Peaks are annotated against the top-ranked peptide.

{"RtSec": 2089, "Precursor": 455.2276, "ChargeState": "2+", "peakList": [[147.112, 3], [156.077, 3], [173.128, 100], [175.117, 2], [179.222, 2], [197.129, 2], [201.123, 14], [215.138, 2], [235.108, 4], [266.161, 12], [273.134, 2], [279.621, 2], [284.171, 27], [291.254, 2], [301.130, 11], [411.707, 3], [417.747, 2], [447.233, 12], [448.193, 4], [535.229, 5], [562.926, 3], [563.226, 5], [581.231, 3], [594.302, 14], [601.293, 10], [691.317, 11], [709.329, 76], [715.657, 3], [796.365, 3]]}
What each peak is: y1 +K at 147.112, y2 +H at 284.171, y3 +Y at 447.233, y4 +F at 594.302, y5 +D at 709.329, y6²⁺ +L at 411.707, b2 +SL at 201.123, y2-H2O at 266.161, y5-H2O at 691.317, a2 at 173.128, YH-CO internal at 273.134, YH internal at 301.130, DFYH internal at 563.226
Sequence: SLDFYHK
Probability: 99%
Other possibilities: none
PTMs: none; Calculated mass: 908.4392 Da; Matched intensity: 84%; Neutral mass: 908.441 Da; Residues the ladder does not order: none

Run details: Sample origin: Arabidopsis thaliana. Digestion was done with trypsin.